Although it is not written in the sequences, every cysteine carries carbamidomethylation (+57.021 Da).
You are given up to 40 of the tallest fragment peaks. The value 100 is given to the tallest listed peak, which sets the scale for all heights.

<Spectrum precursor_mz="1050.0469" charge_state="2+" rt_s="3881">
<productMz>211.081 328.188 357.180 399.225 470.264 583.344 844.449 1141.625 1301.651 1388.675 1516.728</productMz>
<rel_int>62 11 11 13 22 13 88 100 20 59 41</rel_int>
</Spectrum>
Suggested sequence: DVIAALQSCPSIPETIAASR
Certainty: 0.90
Modifications: only the fixed ones
Formula: C89H151N25O31S
Calculated mass: 2098.0729 Da
Mass error: +3.0 ppm
Matched intensity: 83%
Protein: Dehydrogenase complex, E2 component, dihydrolipoamide acetyltransferase (BruAb2_1023, F8WJQ8)
Stretches of unproven order: D1-I3, P10-I12, P13-R20
What each peak is:
328.19,b3
399.23,b4
470.26,b5
583.34,b6
844.45,y8
1141.63,y11
1301.65,y12
1388.68,y13
1516.73,y14

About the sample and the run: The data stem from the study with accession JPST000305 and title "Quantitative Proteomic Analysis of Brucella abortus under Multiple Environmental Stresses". Organism of origin: Brucella abortus. Peptides were produced with trypsin as the protease. Measured on Q Exactive.